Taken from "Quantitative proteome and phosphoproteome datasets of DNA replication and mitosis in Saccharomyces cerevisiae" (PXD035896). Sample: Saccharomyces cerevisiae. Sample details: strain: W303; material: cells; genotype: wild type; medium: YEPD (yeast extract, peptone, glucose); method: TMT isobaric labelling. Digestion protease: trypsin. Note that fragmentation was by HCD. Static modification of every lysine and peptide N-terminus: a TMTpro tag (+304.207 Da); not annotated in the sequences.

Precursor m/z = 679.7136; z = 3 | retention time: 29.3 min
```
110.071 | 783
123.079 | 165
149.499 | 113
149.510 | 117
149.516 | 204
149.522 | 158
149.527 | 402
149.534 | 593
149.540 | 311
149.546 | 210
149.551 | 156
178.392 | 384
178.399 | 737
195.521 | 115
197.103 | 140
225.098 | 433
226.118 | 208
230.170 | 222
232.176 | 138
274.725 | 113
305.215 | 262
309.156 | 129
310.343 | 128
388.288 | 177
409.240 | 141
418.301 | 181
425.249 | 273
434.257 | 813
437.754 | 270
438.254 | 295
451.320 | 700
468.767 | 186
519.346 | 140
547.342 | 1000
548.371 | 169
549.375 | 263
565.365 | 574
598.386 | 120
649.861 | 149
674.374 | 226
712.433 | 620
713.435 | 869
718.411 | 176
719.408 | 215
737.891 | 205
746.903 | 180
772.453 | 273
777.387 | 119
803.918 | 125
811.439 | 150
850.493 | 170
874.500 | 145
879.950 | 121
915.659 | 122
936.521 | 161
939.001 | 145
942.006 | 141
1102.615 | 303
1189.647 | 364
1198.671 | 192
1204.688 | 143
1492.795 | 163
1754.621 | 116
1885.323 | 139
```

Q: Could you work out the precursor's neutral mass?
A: It comes to 2036.119 Da, via (m/z − 1.00728) × 3.

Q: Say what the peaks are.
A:
451.320,y1+
565.365,y2+
712.433,y3+
425.249,y4++
936.521,y5+
468.767,y5++
434.257,b1+
547.342,b2+
772.453,b4+
519.346,a2+
110.071,H immonium
305.215,intact tag

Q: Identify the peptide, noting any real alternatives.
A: ELPQTLDSHFNK
Conf.: firm
Alternative assignments: n/a

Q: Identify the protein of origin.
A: S-formylglutathione hydrolase (YJL068C, P40363), residues 132 to 143.

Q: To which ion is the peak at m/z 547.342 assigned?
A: Identity of m/z 547.342: b2+ - the first 2 residues (EL), charge 1+.

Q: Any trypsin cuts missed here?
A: Count: 0.

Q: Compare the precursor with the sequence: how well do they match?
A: Error +0.1 ppm vs. calculated m/z 679.7135.